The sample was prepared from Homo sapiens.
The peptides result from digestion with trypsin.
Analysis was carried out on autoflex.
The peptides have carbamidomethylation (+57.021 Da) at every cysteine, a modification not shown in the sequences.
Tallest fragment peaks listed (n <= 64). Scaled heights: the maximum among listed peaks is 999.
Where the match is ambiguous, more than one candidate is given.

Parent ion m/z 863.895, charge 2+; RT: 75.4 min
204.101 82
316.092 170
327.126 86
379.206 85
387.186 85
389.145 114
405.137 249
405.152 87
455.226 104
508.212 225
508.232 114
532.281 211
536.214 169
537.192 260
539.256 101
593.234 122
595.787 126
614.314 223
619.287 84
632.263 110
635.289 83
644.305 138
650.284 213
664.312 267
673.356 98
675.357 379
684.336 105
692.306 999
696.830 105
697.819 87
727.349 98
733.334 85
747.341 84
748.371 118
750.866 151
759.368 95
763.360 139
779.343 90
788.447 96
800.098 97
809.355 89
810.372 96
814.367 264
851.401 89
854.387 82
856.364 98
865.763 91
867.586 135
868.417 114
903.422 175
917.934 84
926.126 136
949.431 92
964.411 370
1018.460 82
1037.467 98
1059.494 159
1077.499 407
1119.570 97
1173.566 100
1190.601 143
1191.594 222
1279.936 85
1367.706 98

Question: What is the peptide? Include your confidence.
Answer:
1. LCDFGVSGQLIDSMAN, probability 99%

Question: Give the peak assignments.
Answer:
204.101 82 y2+
316.092 170 ?
327.126 86 ?
379.206 85 ?
387.186 85 ?
389.145 114 b3+
405.137 249 y4-NH3+
405.152 87 ?
455.226 104 ?
508.212 225 ?
508.232 114 ?
532.281 211 ?
536.214 169 b4+
537.192 260 y5+
539.256 101 ?
593.234 122 b5+
595.787 126 ?
614.314 223 ?
619.287 84 ?
632.263 110 y6-H2O+
635.289 83 ?
644.305 138 ?
650.284 213 y6+
664.312 267 a6+
673.356 98 ?
675.357 379 ?
684.336 105 ?
692.306 999 b6+
696.830 105 ?
697.819 87 ?
727.349 98 ?
733.334 85 ?
747.341 84 ?
748.371 118 ?
750.866 151 ?
759.368 95 ?
763.360 139 y7+
779.343 90 b7+
788.447 96 ?
800.098 97 ?
809.355 89 ?
810.372 96 ?
814.367 264 ?
851.401 89 ?
854.387 82 ?
856.364 98 ?
865.763 91 ?
867.586 135 ?
868.417 114 ?
903.422 175 ?
917.934 84 ?
926.126 136 ?
949.431 92 ?
964.411 370 b9+
1018.460 82 y10-NH3+
1037.467 98 ?
1059.494 159 b10-H2O+
1077.499 407 b10+
1119.570 97 ?
1173.566 100 b11-NH3+
1190.601 143 b11+
1191.594 222 ?
1279.936 85 ?
1367.706 98 ?

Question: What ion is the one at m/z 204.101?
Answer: The m/z 204.101 peak is y2+, meaning the last 2 residues (AN), charge 1+.

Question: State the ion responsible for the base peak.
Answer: That peak, m/z 692.306, is b6+: the first 6 residues (LCDFGV), charge 1+.